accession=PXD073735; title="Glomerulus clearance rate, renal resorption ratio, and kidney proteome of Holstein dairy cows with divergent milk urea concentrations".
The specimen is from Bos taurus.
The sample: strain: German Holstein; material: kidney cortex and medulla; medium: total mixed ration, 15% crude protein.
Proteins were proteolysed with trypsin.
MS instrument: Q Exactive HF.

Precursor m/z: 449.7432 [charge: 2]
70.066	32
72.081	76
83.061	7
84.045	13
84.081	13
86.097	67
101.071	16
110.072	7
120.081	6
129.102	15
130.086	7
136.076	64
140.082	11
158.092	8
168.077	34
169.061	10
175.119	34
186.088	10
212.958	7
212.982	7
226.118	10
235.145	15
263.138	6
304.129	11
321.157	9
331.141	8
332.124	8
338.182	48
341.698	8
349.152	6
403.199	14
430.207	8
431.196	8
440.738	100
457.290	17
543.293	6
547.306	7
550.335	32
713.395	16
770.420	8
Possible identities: {"QGYVIYR": 0.99}
Precursor error: +1.1 ppm
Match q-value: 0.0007
Order taken from the database: V4-I5
Fragment matches: {"p-H2O++": 440.74, "imm(V)": 72.08, "imm(L/I)": 86.10, "imm(Y)": 136.08, "y2+": 338.18, "b2-H2O+": 168.08, "y1+": 175.12, "y4+": 550.34, "a1+": 101.07, "y5+": 713.40, "int. YV-CO": 235.15, "imm(Q-NH3)": 84.05, "b2+": 186.09, "b2-NH3+": 169.06, "a3+": 321.16, "b3-H2O+": 331.14, "y6+": 770.42, "b4-H2O+": 430.21, "b3-NH3+": 332.12, "b4-NH3+": 431.20, "a2+": 158.09, "b3+": 349.15, "int. YV": 263.14, "b5-H2O+": 543.29}